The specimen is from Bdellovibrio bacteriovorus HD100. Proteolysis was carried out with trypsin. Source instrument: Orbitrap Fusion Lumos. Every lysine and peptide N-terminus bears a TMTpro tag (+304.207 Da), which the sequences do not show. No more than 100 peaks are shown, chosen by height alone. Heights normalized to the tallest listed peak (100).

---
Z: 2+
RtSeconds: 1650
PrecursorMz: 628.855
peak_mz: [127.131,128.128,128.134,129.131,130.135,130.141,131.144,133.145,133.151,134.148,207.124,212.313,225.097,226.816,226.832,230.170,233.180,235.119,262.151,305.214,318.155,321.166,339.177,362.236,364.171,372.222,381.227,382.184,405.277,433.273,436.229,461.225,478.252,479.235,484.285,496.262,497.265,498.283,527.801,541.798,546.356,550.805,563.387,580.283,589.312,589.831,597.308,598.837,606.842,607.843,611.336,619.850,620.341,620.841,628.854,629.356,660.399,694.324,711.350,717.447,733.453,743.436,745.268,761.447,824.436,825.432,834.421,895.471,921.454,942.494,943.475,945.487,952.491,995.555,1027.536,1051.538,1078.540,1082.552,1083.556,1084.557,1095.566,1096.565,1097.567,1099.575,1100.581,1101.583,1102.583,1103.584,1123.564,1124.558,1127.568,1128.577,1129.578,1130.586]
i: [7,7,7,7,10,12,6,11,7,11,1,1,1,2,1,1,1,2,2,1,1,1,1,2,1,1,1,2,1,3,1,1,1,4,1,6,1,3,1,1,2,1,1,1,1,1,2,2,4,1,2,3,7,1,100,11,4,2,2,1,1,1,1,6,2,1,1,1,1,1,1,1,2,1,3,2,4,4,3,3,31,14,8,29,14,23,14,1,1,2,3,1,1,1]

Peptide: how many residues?
The peptide has 9 residues.

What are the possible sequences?
GAINTPHSR, 0.99

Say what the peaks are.
reporter ion (127.131), reporter ion (128.128), reporter ion (128.134), reporter ion (129.131), reporter ion (130.135), reporter ion (130.141), reporter ion (131.144), reporter ion (133.145), reporter ion (133.151), reporter ion (134.148), y2 (262.151), tag ion (305.214), b1 (362.236), y3-NH3 (382.184), a2 (405.277), b2 (433.273), y4-H2O (478.252), y4-NH3 (479.235), y4 (496.262), y4 13C (497.265), b7²⁺ (498.283), b8²⁺ (541.798), b3 (546.356), y5-NH3 (580.283), y5 (597.308), precursor-H2O²⁺ (619.850), precursor-NH3²⁺ (620.341), precursor-NH3²⁺ 13C (620.841), precursor²⁺ (628.854), precursor²⁺ 13C (629.356), b4 (660.399), y6-NH3 (694.324), y6 (711.350), a5 (733.453), b5-H2O (743.436), b5 (761.447), y7 (824.436), y7 13C (825.432), y8 (895.471), b7 (995.555)

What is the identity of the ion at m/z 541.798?
m/z 541.798 is b8²⁺: the first 8 residues (GAINTPHS), charge 2+.

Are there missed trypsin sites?
Count: 0.

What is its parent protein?
ATP synthase subunit alpha (atpA, Q6MGM5), residues 121 to 129.

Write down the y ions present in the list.
y2, y4, y5, y6, y7 and y8.